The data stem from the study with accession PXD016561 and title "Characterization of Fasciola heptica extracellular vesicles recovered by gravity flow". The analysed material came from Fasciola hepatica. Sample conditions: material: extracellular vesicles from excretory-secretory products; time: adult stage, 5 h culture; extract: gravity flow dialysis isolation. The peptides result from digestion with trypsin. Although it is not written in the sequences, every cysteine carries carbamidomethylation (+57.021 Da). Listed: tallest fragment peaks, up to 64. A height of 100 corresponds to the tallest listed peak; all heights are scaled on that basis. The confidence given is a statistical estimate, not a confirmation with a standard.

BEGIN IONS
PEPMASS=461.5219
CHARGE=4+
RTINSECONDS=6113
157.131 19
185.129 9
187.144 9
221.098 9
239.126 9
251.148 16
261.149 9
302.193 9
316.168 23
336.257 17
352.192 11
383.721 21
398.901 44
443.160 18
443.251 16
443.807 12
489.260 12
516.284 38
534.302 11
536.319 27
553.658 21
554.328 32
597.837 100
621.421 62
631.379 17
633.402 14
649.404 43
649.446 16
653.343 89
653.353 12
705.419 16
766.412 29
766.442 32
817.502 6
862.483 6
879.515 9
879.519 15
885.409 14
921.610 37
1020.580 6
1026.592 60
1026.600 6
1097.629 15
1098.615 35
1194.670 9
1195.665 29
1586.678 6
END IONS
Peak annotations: [(516.28, "y4"), (653.34, "y5"), (766.44, "y6"), (383.72, "y6 2+"), (879.52, "y7"), (1026.59, "y8"), (1097.63, "y9"), (1194.67, "y10"), (597.84, "y10 2+"), (398.90, "y10 3+"), (553.66, "y14 3+"), (185.13, "b2"), (536.32, "b5"), (649.40, "b6"), (817.50, "b8"), (862.48, "y7-NH3"), (157.13, "a2"), (316.17, "internal PAF")]
Candidate peptides: {"ALLHTLPAFLIHQNVR": "99%"}
Modifications: none | Elemental formula: C86H139N25O20 | Share of listed intensity explained: 53% | Bond coverage: 9 of 15 | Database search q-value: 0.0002 | Precursor neutral mass: 1842.058 Da